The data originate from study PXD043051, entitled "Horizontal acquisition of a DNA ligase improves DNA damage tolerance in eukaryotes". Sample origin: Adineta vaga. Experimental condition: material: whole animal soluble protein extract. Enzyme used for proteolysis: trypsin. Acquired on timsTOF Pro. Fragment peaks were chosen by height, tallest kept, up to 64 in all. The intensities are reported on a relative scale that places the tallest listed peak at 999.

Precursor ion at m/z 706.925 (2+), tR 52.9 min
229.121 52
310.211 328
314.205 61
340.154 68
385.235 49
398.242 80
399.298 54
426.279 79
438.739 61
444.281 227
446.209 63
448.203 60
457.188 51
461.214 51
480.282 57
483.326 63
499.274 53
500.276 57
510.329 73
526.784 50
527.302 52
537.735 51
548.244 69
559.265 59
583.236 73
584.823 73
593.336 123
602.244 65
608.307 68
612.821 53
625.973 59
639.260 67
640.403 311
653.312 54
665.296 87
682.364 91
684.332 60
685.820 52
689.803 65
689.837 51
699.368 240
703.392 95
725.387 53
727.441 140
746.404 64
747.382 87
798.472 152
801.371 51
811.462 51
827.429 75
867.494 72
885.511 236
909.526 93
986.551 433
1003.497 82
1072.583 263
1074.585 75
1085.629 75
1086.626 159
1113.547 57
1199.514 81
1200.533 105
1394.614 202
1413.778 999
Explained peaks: 444.281 y4; 640.403 y6 +PV; 727.441 y7 +S; 798.472 y8 +A; 885.511 y9 +S; 986.551 y10 +T; 1085.629 y11 +V; 426.279 y4-18; 867.494 y9-18; 310.211 b3-18; 510.329 b5-18
Best match: LTIVTSASPVPTVK
Estimated confidence: almost certain, 99%
PTMs: none | Formula: C64H113N15O20 | Monoisotopic mass: 1411.8286 Da | Share of listed intensity explained: 30% | Observed mass: 1411.835 Da | Residues the ladder does not order: L1-I3, P9-V10, P11-K14